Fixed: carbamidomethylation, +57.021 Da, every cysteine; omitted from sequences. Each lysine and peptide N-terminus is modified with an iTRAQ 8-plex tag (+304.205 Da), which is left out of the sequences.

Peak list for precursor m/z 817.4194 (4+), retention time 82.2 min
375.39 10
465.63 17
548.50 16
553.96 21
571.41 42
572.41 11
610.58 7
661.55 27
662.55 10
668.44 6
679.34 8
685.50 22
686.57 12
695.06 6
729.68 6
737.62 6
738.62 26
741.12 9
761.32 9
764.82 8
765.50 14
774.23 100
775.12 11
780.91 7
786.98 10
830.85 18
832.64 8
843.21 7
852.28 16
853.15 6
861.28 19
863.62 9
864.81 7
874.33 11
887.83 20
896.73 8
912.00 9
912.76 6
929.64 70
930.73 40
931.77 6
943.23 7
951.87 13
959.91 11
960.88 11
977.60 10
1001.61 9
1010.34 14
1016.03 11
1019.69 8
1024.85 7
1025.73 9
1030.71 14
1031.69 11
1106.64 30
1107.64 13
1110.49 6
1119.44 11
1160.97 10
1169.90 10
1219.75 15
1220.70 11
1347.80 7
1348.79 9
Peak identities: 375.39 (y3 +TVR) | 571.41 (y5 +PV) | 685.50 (y6 +N) | 832.64 (y7 +F) | 929.64 (y8 +P) | 465.63 (y8++) | 1030.71 (y9 +T) | 761.32 (y13++) | 861.28 (y15++ +LS) | 896.73 (y16++ +A) | 960.88 (y17++ +Q) | 1024.85 (y18++ +Q) | 548.50 (b3 +SGV) | 661.55 (b4 +I) | 863.62 (b6 +SD) | 977.60 (b7 +N) | 1106.64 (b8 +E) | 1219.75 (b9 +L) | 1347.80 (b10 +Q) | 738.62 (b11++ +Q) | 774.23 (b12++ +A) | 830.85 (b13++ +L) | 874.33 (b14++ +S) | 1010.34 (b17++ +NGT) | 1119.44 (b18++ +W[Dioxidation]) | 1169.90 (b19++ +T) | 1348.79 (b22++ +PFN) | 668.44 (y6-NH3) | 572.41 (y5 isotope) | 662.55 (b4 isotope) | 686.57 (y6 isotope) | 930.73 (y8 isotope) | 1031.69 (y9 isotope) | 1107.64 (b8 isotope) | 1220.70 (b9 isotope)
Candidate: SGVISDNELQQALSNGTW[Dioxidation]TPFNPVTVR
Posterior probability: 0.85
Mods: dioxidation on W18
Monoisotopic mass: 3265.6522 Da
Share of listed intensity explained: 71%
Bonds covered: 18 of 26
Precursor neutral mass: 3265.648 Da

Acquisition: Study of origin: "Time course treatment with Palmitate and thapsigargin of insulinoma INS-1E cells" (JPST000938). Sample species: Rattus rattus. Digested with trypsin. The spectra come from LTQ Orbitrap Velos, and fragmentation was by CID. Fragment masses are of low resolution, good to about 0.5 m/z.